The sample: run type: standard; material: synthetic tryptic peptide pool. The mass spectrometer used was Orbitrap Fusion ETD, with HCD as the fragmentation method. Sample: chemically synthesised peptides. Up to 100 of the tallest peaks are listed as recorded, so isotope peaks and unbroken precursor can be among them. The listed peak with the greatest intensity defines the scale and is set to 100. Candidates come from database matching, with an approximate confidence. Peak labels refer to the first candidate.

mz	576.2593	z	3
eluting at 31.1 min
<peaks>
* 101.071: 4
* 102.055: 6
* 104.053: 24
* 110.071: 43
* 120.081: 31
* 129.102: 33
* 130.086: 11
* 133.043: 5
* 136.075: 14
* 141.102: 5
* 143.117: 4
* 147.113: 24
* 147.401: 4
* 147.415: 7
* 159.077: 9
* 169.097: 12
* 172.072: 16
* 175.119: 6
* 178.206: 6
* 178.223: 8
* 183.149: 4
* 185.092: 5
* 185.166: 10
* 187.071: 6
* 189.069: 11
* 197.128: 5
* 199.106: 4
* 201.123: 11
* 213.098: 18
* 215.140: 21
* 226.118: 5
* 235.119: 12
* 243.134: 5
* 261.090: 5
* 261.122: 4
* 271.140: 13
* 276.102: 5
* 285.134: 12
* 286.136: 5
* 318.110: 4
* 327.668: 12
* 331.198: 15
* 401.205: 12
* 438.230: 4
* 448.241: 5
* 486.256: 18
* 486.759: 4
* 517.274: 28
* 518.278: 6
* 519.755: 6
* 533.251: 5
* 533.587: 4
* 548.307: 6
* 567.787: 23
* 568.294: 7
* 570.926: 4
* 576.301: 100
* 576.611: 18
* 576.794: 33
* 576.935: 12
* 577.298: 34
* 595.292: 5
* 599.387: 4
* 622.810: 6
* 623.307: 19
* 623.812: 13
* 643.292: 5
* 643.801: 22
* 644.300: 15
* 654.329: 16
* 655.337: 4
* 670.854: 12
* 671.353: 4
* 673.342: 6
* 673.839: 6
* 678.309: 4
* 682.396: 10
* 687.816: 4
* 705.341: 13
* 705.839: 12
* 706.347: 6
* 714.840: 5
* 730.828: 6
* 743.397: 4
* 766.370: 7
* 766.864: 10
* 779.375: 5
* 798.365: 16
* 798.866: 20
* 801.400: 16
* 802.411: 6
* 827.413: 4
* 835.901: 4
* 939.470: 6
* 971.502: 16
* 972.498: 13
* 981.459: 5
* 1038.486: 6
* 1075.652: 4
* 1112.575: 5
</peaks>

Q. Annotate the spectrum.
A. immonium Q = 101.071; immonium E = 102.055; immonium M = 104.053; immonium H = 110.071; immonium F = 120.081; immonium Y = 136.075; y_1 = 175.119; b_2 = 189.069; EGV internal = 286.136; b_3 = 318.110; y_6++ = 327.668; y_7++ = 401.205; y_9++ = 486.256; y_9++ iso1 = 486.759; y_5 = 517.274; y_5 iso1 = 518.278; y_10++ = 567.787; y_10++ iso1 = 568.294; y_11-H2O++ = 622.810; y_11-NH3++ = 623.307; y_11-NH3++ iso1 = 623.812; y_6 = 654.329; y_6 iso1 = 655.337; y_12-CH4SO++ = 673.342; y_12-CH4SO++ iso1 = 673.839; y_12++ = 705.341; y_12++ iso1 = 705.839; y_12++ iso2 = 706.347; y_14-CH4SO++ = 766.370; y_14-CH4SO++ iso1 = 766.864; y_14++ = 798.365; y_14++ iso1 = 798.866; y_7 = 801.400; y_7 iso1 = 802.411; y_9 = 971.502; y_9 iso1 = 972.498

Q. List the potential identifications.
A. {"MGEM[+15.9949]QYGLFHGEGVR": "99%"}

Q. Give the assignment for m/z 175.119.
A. m/z 175.119 is y_1: the last residue (R), charge 1+.